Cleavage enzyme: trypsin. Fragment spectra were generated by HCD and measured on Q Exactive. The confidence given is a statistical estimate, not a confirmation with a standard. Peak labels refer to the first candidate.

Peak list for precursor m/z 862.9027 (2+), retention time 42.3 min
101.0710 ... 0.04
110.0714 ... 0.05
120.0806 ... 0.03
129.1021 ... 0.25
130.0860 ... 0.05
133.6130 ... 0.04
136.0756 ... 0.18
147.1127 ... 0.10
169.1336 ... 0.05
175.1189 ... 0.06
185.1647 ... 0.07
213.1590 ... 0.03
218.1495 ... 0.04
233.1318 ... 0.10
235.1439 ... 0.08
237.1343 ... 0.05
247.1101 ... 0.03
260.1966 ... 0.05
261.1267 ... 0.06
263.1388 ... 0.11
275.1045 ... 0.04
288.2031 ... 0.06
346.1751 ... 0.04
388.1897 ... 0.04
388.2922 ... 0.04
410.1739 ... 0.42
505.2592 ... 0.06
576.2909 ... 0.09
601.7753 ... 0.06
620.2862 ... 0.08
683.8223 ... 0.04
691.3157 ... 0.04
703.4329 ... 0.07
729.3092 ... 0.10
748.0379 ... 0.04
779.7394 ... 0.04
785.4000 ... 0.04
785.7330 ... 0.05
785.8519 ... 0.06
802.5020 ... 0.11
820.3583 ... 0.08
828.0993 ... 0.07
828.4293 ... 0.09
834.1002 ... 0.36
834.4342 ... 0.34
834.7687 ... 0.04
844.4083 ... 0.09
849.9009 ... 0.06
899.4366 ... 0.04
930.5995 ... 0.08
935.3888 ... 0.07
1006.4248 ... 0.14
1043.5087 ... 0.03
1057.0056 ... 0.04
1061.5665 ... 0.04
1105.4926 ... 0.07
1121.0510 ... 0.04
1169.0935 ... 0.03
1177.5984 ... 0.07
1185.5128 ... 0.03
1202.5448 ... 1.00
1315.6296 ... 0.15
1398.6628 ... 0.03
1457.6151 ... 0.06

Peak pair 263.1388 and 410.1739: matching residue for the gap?
Taking the difference yields 147.0351, in agreement with methionine (M) with oxidation, residue mass 147.0354.

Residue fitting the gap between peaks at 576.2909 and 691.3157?
The match is aspartate (D): gap 115.0248, residue mass 115.0269.

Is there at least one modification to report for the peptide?
Reportable modification: yes; oxidation on M3, deamidation on Q9 and carbamidomethylation on C12.

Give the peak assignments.
y1 175.1189, y2 288.2031, y4 576.2909, y5 691.3157, y6 820.3583, y7 935.3888, y8 1006.4248, y9 1105.4926, y10 1202.5448, y10++ 601.7753, y11 1315.6296, b2 263.1388, b3 410.1739, y10-NH3 1185.5128, y12-CH4SO 1398.6628, b3-CH4SO 346.1751, a2 235.1439, int. M(ox)L-CO 233.1318, int. VM(ox) 247.1101, int. M(ox)L 261.1267, immonium Q 101.0710, immonium Y 136.0756

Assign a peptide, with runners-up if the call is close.
YVM(ox)LPVADQ(deam)DQC(cam)IR, 99%

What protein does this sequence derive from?
Haptoglobin (HP, P00738), residues 298 to 311.

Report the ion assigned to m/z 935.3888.
m/z: 935.3888 | Ion: y7 | Description: the last 7 residues (DQDQCIR), charge 1+

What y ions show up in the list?
y1, y2, y4, y5, y6, y7, y8, y9, y10 and y11.

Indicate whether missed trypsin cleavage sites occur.
There are none.